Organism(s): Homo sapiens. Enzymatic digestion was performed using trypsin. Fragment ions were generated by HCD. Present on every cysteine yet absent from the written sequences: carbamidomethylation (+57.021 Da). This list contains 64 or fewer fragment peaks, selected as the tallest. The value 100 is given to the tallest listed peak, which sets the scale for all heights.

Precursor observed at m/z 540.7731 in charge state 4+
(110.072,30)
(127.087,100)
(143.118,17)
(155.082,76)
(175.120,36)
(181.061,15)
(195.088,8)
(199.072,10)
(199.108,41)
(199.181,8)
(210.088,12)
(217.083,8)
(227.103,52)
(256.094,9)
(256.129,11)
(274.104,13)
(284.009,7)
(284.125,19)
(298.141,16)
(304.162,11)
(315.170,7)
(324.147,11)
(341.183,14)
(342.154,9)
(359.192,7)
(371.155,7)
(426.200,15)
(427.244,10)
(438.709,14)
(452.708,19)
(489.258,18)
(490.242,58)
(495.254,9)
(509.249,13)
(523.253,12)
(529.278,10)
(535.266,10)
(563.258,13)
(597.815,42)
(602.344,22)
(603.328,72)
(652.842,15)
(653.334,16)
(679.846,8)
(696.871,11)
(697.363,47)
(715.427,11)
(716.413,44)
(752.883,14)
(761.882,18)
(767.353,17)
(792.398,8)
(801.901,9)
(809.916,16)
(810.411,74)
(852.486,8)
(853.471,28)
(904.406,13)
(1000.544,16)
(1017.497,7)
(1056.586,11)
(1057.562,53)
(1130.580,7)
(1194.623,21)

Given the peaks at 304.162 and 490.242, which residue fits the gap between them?
Measured gap 186.080 versus residue mass 186.079: a match to tryptophan (W).

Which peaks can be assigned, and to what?
175.12 = y1, 304.16 = y2, 490.24 = y3, 603.33 = y4, 716.41 = y5, 853.47 = y6, 1000.54 = y7, 1057.56 = y8, 1194.62 = y9, 597.82 = y9++, 697.36 = y11++, 761.88 = y12++, 810.41 = y13++, 155.08 = b2, 284.13 = b3, 371.16 = b4, 767.35 = b8, 653.33 = y10-NH3++, 752.88 = y12-H2O++, 801.90 = y13-NH3++, 523.25 = b6-H2O, 127.09 = a2, 256.13 = a3, 195.09 = internal HG, 199.07 = internal ES-H2O, 199.11 = internal PE-CO, 217.08 = internal ES, 227.10 = internal PE, 256.09 = internal ESG-H2O, 274.10 = internal ESG, 298.14 = internal PEA, 426.20 = internal PEAQ, 563.26 = internal PEAQH, 110.07 = immonium H

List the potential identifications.
GPESGLPEAQHGFHLLWQ(deam)R [99%]

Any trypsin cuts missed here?
It has none.

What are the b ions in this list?
b2, b3, b4 and b8.

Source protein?
KICSTOR complex protein kaptin (KPTN, Q9Y664), residues 342 to 360.

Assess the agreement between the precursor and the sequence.
Error in ppm: +3.9 (calculated m/z 540.7710).